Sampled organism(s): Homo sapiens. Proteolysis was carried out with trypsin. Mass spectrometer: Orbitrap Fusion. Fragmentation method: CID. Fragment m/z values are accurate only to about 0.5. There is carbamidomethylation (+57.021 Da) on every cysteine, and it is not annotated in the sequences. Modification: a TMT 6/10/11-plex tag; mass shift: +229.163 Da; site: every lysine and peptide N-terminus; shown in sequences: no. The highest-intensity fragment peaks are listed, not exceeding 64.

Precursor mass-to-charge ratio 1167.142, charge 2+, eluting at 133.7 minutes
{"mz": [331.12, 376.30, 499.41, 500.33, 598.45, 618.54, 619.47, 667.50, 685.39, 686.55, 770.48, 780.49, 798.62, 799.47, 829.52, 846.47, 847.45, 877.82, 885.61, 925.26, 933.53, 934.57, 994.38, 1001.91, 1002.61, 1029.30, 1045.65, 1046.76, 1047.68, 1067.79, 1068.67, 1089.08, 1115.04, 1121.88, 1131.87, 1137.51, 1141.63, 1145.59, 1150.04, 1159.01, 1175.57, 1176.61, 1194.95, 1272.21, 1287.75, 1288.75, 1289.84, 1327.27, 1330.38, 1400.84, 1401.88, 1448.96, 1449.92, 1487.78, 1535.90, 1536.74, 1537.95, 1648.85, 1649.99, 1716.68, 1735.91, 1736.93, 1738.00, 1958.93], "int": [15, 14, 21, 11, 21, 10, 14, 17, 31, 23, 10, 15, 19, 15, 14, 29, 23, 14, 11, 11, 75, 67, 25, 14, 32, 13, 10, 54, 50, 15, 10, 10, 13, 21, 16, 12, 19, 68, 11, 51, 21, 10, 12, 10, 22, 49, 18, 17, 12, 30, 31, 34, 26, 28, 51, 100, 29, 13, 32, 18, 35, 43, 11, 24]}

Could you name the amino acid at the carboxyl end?
Lysine, K.

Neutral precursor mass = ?
2332.269 Da; that is (m/z − 1.00728) times 2.

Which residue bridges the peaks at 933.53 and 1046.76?
With a residue mass of 113.08, leucine or isoleucine (L/I) matches the gap of 113.23.

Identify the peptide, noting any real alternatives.
TPAVSISCLELSNNLEK, 0.99

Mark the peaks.
b1 (331.12), y1 (376.30), b3 (499.41), b4 (598.45), y3 (618.54), b5-18 (667.50), b5 (685.39), a6 (770.48), b6-18 (780.49), b6 (798.62), y5-17 (829.52), y5 (846.47), b7 (885.61), y6 (933.53), b8 (1045.65), y7 (1046.76), prec-17^2 (1159.01), y8 (1175.57), y8+i (1176.61), b10 (1287.75), y9 (1288.75), y9+i (1289.84), b11 (1400.84), b11+i (1401.88), y10 (1448.96), y10+i (1449.92), b12 (1487.78), y11 (1535.90), y12 (1648.85), y13 (1735.91), y13+i (1736.93)